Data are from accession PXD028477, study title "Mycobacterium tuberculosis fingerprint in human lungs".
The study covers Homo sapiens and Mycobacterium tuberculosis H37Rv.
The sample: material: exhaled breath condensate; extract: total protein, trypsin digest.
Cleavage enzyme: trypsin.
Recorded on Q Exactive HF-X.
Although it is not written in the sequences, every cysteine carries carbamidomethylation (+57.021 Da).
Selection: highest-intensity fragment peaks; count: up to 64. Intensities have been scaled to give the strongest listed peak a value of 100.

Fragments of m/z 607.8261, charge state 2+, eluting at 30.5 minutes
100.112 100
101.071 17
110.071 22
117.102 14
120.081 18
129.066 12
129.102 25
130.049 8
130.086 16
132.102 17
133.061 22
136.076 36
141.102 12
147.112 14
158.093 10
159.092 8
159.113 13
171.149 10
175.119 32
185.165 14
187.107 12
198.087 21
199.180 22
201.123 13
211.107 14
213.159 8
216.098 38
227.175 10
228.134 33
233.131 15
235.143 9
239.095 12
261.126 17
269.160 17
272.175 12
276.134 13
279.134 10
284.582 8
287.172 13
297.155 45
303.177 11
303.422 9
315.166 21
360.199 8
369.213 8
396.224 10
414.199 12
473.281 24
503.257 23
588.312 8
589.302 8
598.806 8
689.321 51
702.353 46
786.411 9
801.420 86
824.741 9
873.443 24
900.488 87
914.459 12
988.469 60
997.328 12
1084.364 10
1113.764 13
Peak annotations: 175.119 y1, 303.177 y3, 360.199 y4, 473.281 y5, 588.312 y6, 702.353 y7, 801.420 y8, 900.488 y9, 129.066 b2, 216.098 b3, 315.166 b4, 158.093 y1-NH3, 198.087 b3-H2O, 297.155 b4-H2O, 396.224 b5-H2O, 101.071 a2, 287.172 a4, 228.134 internal LGG
Best match: GASVVVNDLGGAR
Probability: 0.99
Close rivals: none close
PTMs: none
Molecular formula: C50H87N17O18
Mass error: -3.2 ppm
Intensity explained: 39%
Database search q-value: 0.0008
Species: Mycobacterium tuberculosis
Neutral mass: 1213.638 Da
Stretches of unproven order: G1-A2, G11-A12